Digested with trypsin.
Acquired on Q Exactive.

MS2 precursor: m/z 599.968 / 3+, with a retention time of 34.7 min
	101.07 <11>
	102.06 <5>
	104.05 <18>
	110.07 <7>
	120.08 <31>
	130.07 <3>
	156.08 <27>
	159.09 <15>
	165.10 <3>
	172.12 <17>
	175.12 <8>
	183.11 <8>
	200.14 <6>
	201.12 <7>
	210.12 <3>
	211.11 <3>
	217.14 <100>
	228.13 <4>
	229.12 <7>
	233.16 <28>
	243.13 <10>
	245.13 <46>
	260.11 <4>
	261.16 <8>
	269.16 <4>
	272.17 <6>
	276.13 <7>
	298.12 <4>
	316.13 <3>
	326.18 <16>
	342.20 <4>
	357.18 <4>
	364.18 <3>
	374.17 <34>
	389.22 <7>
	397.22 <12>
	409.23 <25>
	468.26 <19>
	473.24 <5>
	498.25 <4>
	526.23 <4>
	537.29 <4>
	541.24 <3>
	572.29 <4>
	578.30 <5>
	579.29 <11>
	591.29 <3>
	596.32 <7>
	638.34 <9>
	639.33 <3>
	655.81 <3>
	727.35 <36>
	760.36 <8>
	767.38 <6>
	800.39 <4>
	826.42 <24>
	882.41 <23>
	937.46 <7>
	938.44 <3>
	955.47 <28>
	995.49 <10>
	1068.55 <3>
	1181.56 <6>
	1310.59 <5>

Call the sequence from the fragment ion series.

With m/z 599.968 and charge 3+, the precursor has a neutral mass of 1796.882 Da.

y series, read from the C-terminus, beginning at water plus a proton (19.018):
y1 175.12: +156.10 = R
y3 409.23: +234.11 = a mass that would fit A + Y, or F + S, or H + P
y4 537.29: +128.06 = Q
y5 638.34: +101.05 = T
y6 767.38: +129.04 = E
y7 882.41: +115.03 = D
y8 995.49: +113.08 = L/I
y9 1181.56: +186.07 = W
y10 1310.59: +129.03 = E
End of the y ladder to MH+: 487.30 = an unresolved gap

The b series is read from the N-terminus and starts from a proton (1.007):
b2 261.16: +260.15 = a mass that would fit F + L/I
b3 389.22: +128.06 = Q

Between the cleavages of b 389.22 and y 1310.59, by the precursor mass: 99.09 = V

That gives [260.15]QVEWLDETQ[234.11]R; these steps do not settle the rest. I and L are not distinguished.

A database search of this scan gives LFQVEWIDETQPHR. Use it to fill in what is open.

260.15: LF, 260.152 by calculation
234.11: PH, 234.112 by calculation
Whole peptide: calculated 1796.885 Da, measured 1796.882.

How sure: almost certain
Fragment assignments: 101.07 [Q immonium] | 102.06 [E immonium] | 110.07 [H immonium] | 120.08 [F immonium] | 159.09 [W immonium] | 175.12 [y1] | 233.16 [a2] | 261.16 [b2] | 357.18 [internal QVE] | 389.22 [b3] | 409.23 [y3] | 498.25 [y8^2] | 537.29 [y4] | 591.29 [y9^2] | 638.34 [y5] | 655.81 [y10^2] | 760.36 [y12-H2O^2] | 767.38 [y6] | 882.41 [y7] | 995.49 [y8] | 1181.56 [y9] | 1310.59 [y10]